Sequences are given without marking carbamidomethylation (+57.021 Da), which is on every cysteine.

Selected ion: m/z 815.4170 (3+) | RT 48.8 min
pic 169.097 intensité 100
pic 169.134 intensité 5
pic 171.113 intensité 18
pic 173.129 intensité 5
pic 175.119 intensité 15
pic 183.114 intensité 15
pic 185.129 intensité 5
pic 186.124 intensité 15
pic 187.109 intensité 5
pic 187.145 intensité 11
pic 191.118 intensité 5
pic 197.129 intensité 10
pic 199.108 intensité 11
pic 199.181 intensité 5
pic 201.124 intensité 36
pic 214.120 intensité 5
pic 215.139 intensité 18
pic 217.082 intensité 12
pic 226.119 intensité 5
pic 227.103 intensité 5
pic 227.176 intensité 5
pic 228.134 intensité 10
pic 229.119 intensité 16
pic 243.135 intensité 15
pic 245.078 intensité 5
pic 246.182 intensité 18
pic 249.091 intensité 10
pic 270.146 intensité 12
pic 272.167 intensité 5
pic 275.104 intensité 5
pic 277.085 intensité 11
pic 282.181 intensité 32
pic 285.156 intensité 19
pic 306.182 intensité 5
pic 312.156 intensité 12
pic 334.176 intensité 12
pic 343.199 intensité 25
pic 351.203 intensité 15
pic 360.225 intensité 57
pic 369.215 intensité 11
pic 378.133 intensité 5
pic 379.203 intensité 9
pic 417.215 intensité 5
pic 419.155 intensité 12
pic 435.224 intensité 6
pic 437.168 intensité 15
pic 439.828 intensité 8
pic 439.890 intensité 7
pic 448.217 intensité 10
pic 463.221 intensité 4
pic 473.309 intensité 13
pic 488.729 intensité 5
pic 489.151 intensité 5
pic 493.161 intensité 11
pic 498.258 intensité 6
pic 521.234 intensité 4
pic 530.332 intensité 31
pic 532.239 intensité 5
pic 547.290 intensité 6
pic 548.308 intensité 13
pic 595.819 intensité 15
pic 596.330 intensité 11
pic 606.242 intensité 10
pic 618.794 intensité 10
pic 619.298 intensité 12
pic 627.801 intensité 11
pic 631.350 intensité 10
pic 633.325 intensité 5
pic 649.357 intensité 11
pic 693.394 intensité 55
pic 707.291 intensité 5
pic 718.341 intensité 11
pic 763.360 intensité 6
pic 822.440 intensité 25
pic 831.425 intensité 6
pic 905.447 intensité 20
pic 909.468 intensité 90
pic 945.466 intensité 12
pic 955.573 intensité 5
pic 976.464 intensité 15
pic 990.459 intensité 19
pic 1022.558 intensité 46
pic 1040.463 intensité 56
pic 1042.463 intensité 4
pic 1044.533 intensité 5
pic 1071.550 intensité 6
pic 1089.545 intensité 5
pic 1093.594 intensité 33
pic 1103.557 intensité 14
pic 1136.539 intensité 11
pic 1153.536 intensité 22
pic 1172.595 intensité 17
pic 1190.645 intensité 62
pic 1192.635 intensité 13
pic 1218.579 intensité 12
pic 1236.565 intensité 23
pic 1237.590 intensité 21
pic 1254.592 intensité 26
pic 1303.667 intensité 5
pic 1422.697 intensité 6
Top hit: [Acetyl]-KYTLTM[Oxidation]EDLTPALSEYGINVK - 90%
PTMs: acetylation on the N-terminus and oxidation on M6
Chemical formula: C109H174N24O37S
Error: +4.1 ppm
Matched intensity: 74%
Bond coverage: 18 of 20
Taxon: Homo sapiens
Precursor neutral mass: 2443.229 Da
Annotation: int. PA at 169.097; b1 at 171.113; int. LS-CO at 173.129; int. LS-H2O at 183.114; int. AL at 185.129; int. NV-CO at 186.124; int. TL-CO at 187.145; int. TL-H2O at 197.129; int. TP at 199.108; int. LS at 201.124; int. NV at 214.120; int. TL at 215.139; int. SE at 217.082; int. IN at 228.134; int. DL at 229.119; int. ED at 245.078; y2 at 246.182; int. TM[Oxidation] at 249.091; int. TPA at 270.146; int. M[Oxidation]E at 277.085; int. PAL at 282.181; int. GIN at 285.156; a2 at 306.182; b2 at 334.176; y3-NH3 at 343.199; y3 at 360.225; int. PALS at 369.215; int. TM[Oxidation]E at 378.133; b3-H2O at 417.215; b3 at 435.224; int. SEYG at 437.168; int. YGIN at 448.217; b7++ at 463.221; y4 at 473.309; int. TM[Oxidation]ED at 493.161; int. PALSE at 498.258; y5 at 530.332; b4 at 548.308; y11++ at 595.819; b10-H2O++ at 618.794; b10-H2O++ isotope at 619.298; b10++ at 627.801; b5-H2O at 631.350; b5 at 649.357; y6 at 693.394; y7 at 822.440; y8 at 909.468; b8-CH4SO at 976.464; y9 at 1022.558; b8 at 1040.463; b9-CH4SO at 1089.545; y10 at 1093.594; b9 at 1153.536; y11 at 1190.645; b10 at 1254.592; b12 at 1422.697

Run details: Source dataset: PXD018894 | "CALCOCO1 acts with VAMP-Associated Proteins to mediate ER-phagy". Origin (species): Homo sapiens. Recorded for this sample: strain: Flp-In T-REx HEK293; material: cell lysate; genotype: stable expression of EGFP-CALCOCO1; treatment: bait: EGFP-CALCOCO1; extract: GFP immunoprecipitate. Digestion enzyme: trypsin. Acquisition: HCD on Q Exactive.